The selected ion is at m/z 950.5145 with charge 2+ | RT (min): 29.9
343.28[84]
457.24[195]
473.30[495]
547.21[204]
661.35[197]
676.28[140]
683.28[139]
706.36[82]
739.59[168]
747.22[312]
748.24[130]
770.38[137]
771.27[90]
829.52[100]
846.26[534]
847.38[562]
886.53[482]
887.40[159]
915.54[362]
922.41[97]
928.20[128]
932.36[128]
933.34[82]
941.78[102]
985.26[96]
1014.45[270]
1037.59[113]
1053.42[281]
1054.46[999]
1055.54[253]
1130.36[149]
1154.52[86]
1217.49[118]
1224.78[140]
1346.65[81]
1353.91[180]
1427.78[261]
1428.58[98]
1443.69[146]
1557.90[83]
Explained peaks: 343.28 is b1, 457.24 is b2, 473.30 is y2, 683.28 is b4, 770.38 is b5, 829.52 is y5-H2O, 847.38 is y5, 941.78 is precursor-H2O(2+), 1053.42 is b8, 1130.36 is y8, 1154.52 is b9, 1217.49 is y9, 1346.65 is y10, 1427.78 is b11, 1443.69 is y11, 1557.90 is y12
Top candidate: [TMT6plex]-INPESPADTC[Carbamidomethyl]IPK[TMT6plex] 99%
Elemental formula: C77[13C]8H140N18[15N]2O26S; Precursor error: -1.7 ppm; Matched intensity: 36%; Cleavages seen: 8 of 12; From protein: Tyrosine-protein phosphatase non-receptor type 3 (PTPN3, P26045); Residues: 540-552; Protein's organism: Homo sapiens; Order not shown by the fragments: P6-D8, C10-I11, P12-K13

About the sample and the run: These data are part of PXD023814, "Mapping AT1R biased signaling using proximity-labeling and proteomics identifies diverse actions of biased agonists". The sample analysed here came from Homo sapiens. Sample conditions: material: cells (streptavidin-enriched proximity-labeled proteins); genotype: doxycycline-inducible AT1R-APEX overexpression; extract: biotin-streptavidin enrichment; method: TMT multiplexed labeling, Orbitrap. The proteins underwent trypsin digestion. MS/MS fragmentation: CID. Fragments were measured at unit resolution, so match them within 0.5 m/z.